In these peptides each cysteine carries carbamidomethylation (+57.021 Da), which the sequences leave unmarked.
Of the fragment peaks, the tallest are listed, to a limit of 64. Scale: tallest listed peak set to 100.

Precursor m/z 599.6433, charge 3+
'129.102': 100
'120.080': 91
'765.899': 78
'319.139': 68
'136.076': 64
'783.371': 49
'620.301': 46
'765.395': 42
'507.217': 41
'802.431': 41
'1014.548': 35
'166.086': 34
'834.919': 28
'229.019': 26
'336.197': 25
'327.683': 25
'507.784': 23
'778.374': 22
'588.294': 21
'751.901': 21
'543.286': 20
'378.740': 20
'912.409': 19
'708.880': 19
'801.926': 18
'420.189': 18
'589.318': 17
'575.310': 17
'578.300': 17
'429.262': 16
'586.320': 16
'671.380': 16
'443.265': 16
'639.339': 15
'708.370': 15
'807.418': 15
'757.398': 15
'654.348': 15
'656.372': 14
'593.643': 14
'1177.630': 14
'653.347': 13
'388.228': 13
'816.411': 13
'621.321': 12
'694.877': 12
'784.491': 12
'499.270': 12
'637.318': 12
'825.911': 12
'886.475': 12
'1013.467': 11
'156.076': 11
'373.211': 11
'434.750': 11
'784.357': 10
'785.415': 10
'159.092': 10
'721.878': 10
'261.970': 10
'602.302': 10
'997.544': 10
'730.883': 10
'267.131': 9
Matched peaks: 319.14 (y(2) +HY), 420.19 (y(3) +T), 507.22 (y(4) +S), 620.30 (y(5) +L), 783.37 (y(6) +Y), 912.41 (y(7) +E), 1013.47 (y(8) +T), 778.37 (y(13)^2), 834.92 (y(14)^2 +L), 671.38 (b(6)), 336.20 (b(6)^2), 443.27 (b(8)^2 +LT), 1014.55 (b(9) +E), 507.78 (b(9)^2), 1177.63 (b(10) +Y), 589.32 (b(10)^2), 602.30 (y(5)-18), 825.91 (y(14)-18^2), 654.35 (b(6)-17), 327.68 (b(6)-17^2), 434.75 (b(8)-17^2), 997.54 (b(9)-17), 499.27 (b(9)-17^2), 730.88 (b(13)-18^2), 593.64 (precursor-18^3), 136.08 (imm. Y)
Shortlist: {"KLSRADLTEYLSTHY": 0.99}
PTMs: none; Molecular formula: C80H125N21O26; Error: -1.3 ppm; Explained intensity: 42%; From protein: Cytochrome b-c1 complex subunit 1, mitochondrial (UQCRC1, P31930); Protein positions: 210-224; Measured neutral mass: 1795.908 Da

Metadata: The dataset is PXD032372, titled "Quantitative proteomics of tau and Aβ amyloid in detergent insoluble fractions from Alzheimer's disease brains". Organism of origin: Homo sapiens. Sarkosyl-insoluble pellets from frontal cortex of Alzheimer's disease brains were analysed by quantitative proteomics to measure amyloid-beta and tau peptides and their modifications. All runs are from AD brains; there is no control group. Digestion of the proteins employed Lys-N. MS instrument: Orbitrap Eclipse | fragmentation: HCD.